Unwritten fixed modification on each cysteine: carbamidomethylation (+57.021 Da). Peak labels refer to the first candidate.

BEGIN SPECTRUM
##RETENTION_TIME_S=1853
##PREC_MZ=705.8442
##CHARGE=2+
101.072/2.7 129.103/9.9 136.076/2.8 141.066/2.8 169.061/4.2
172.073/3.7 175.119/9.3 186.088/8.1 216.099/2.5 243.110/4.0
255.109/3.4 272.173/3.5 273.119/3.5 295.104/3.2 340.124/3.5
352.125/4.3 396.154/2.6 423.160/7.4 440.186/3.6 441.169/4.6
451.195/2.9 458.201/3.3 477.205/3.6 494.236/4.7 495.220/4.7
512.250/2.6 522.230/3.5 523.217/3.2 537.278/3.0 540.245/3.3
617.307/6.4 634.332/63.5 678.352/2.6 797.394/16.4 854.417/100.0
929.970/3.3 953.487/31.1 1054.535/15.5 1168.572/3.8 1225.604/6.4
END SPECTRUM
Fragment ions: 175.119: y1, 537.278: y4, 634.332: y5, 797.394: y6, 854.417: y7, 953.487: y8, 1054.535: y9, 1168.572: y10, 1225.604: y11, 186.088: b2, 243.110: b3, 458.201: b5, 617.307: y5-NH3, 169.061: b2-NH3, 340.124: b4-NH3, 440.186: b5-H2O, 540.245: b6-NH3, 172.073: internal-NG, 216.099: internal-NT, 255.109: internal-GNT-H2O, 273.119: internal-GNT, 136.076: imm. Y
Suggested sequence: ANGNTVGYPTNFR (secure, 99%)
Chemical formula: C61H91N19O20
Monoisotopic mass: 1409.6688 Da
Precursor mass error: +3.6 ppm
Matched intensity: 81%
Cleavages seen: 9 of 12
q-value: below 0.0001
Precursor neutral mass: 1409.674 Da

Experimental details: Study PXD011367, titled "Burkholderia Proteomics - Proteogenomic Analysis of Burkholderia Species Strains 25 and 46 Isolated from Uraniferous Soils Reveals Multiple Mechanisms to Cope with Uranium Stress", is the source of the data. Species of origin: Burkholderia sp. H5.7(2011). The sample: strain: SRS-46; genome: SAMN08567954; material: cells; treatment: untreated (no uranium); dose: 0 µM uranium; time: 1 day; medium: 4 M medium with 0.04% yeast extract. Proteolysis was carried out with trypsin. Recorded on Q Exactive.